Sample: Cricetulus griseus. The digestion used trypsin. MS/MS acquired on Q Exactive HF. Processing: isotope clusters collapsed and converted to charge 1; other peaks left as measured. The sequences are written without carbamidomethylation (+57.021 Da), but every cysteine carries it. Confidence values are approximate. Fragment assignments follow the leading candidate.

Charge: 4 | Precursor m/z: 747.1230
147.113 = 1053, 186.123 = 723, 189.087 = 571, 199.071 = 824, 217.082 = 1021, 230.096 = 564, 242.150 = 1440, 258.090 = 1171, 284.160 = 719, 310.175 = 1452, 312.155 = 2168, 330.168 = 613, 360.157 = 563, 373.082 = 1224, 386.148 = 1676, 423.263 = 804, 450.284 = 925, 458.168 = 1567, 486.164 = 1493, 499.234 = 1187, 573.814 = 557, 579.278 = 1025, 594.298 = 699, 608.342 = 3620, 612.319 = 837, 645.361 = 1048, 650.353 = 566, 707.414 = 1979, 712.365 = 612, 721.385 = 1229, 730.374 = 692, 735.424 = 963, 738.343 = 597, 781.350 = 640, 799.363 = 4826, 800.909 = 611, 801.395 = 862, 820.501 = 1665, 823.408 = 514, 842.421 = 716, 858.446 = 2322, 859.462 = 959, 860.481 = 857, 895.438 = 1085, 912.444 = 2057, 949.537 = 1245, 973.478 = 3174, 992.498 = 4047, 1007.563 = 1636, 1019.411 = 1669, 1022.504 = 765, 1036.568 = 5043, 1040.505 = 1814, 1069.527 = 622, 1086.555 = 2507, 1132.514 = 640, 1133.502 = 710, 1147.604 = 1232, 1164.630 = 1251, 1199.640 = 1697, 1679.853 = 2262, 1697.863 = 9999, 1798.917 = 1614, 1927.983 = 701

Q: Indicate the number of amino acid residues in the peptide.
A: Its length is 26 residues.

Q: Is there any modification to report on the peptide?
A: No, there is none to report.

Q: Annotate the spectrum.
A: 147.113 is y1 +K, 650.353 is y6, 721.385 is y7 +A, 858.446 is y8 +H, 973.478 is y9 +D, 1086.555 is y10 +L, 1199.640 is y11 +L, 800.909 is y14++ +CQL, 1697.863 is y15 +P, 1798.917 is y16 +T, 579.278 is b5, 799.363 is b7 +YG, 912.444 is b8 +I, 1040.505 is b9 +Q, 594.298 is b10++ +F, 1069.527 is y10-NH3, 1679.853 is y15-H2O, 1927.983 is y17-H2O, 781.350 is b7-H2O, 1022.504 is b9-H2O, 189.087 is ES-CO internal, 199.071 is ES-H2O internal, 217.082 is ES internal, 230.096 is PC-CO internal, 242.150 is IQ internal, 258.090 is PC internal, 386.148 is PCQ internal, 499.234 is PCQL internal, 612.319 is PCQLL internal

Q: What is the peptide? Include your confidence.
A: KYESAYGIQFTPCQLLLDHANSSSKK
Match confidence: 0.99
Runners-up: nothing close

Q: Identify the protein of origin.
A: Trifunctional enzyme subunit alpha, mitochondrial (Hadha, G3GXQ3), residues 735 to 760.

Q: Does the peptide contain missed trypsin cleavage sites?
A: Missed cleavage count: 2; located after K1 and K25.